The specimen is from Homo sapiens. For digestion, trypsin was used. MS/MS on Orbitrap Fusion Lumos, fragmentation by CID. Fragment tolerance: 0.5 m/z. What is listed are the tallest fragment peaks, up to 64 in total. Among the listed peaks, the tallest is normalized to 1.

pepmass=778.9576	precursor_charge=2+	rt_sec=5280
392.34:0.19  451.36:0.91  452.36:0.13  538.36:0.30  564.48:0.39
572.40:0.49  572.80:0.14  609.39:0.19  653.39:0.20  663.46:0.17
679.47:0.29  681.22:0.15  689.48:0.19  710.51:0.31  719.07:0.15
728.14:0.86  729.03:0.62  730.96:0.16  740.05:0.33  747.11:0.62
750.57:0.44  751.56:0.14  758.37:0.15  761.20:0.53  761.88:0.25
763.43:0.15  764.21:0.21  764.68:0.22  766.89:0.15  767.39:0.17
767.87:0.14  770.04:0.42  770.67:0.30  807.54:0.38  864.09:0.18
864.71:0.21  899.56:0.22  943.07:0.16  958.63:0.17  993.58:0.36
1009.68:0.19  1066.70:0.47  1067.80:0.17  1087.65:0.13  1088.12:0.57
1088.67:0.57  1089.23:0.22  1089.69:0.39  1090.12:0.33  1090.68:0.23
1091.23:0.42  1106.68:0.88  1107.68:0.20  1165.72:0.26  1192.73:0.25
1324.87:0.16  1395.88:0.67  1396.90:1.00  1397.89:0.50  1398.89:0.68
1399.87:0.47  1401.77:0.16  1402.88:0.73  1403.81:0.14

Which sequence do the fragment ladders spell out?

Neutral mass 1555.901 Da (precursor m/z 778.9576, 2+).

y fragments, read from the C-terminus, starting with one water and one proton (19.018):
y1 451.36: +432.34 = K(+304.21)
y2 564.48: +113.12 = L/I
y3 750.57: +186.09 = W
y5 1009.68: +259.11 = a gap consistent with C(+57.02) + V, or M + Q
y6 1066.70: +57.02 = G
y7 1165.72: +99.02 = V
Final y -> MH+: 391.19 = S with the terminal +304.21

Start at 1.007 (a proton) and follow the b series from the N-terminus:
b1 392.34: +391.33 = S with the terminal +304.21
b ion 679.47: +287.13 = a gap consistent with M + R, or T + W
b ion 807.54: +128.07 = Q
b ion 993.58: +186.04 = W
b ion 1106.68: +113.10 = L/I
From the end of the b ladder to the whole peptide (MH+, less water): 432.22 = K(+304.21)

From b 679.47, y 1009.68 and the neutral mass: 131.23 = M

(tmtpro)-SVGMQWLK(tmtpro) is the matched peptide, and its calculated mass is 1555.904 Da. Caveat: nothing in these steps tells L from I.

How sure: 99%
Ion assignments: y1 (451.36), b7 (1106.68), b7-H2O (1088.67), y6 (1066.70), y3 (750.57), precursor-H2O^2 (770.04), y2 (564.48), b5 (807.54), b6 (993.58), b4 (679.47), y7 (1165.72), b7 M+1 (1107.68), b1 (392.34), y5 (1009.68), y6 M+1 (1067.80), y3 M+1 (751.56), y1 M+1 (452.36)